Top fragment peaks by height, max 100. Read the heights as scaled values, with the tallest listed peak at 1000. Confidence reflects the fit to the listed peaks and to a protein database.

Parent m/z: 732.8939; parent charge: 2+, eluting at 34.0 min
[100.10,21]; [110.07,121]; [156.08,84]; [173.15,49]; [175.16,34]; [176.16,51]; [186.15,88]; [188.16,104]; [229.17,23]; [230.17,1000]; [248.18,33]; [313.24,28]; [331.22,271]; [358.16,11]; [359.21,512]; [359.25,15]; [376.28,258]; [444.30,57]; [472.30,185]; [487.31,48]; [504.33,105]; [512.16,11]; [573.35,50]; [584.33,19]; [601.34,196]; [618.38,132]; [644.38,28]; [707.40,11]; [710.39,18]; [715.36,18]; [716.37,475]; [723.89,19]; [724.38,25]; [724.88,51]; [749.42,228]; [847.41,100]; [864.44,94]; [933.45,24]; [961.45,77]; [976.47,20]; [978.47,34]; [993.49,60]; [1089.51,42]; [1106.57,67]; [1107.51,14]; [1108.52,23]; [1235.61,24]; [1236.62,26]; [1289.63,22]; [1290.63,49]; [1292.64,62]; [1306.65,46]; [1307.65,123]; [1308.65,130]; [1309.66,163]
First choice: (tmt)-ELEDMNQK(tmt)
Match confidence: very high
PTMs: a TMT 6/10/11-plex tag on the N-terminus and a TMT 6/10/11-plex tag on K8; Formula: C56[13C]8H107N13[15N]2O21S; Mass error: +2.5 ppm; Bonds covered: 7 of 7; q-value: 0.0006; Taxon: Mus musculus; Order not fixed by the main ion series: none
Fragment ions: {"230.17": "tag ion", "359.21": "b1", "716.37": "b4", "331.22": "a1", "376.28": "y1", "749.42": "y4", "601.34": "b3", "472.30": "b2", "618.38": "y3", "504.33": "y2", "847.41": "b5", "864.44": "y5", "961.45": "b6", "1106.57": "y7", "993.49": "y6", "444.30": "a2", "573.35": "a3", "487.31": "y2-17", "1089.51": "b7", "724.38": "parent-17^2", "933.45": "a6", "976.47": "y6-17", "723.89": "parent-18^2", "359.25": "y1-17", "358.16": "internal LED"}

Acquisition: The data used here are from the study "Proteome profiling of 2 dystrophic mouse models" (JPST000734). The sample derives from Mus musculus. Recorded for this sample: strain: C57BL/6 background; material: tibialis anterior muscle; health: mixed: healthy and Duchenne muscular dystrophy models; multiplexed genotypes: wild type, mdx, mdx52 (3 mice each); fraction: IEF fraction 24. enzyme=trypsin. The instrument in this experiment was Q Exactive; ions were fragmented by HCD.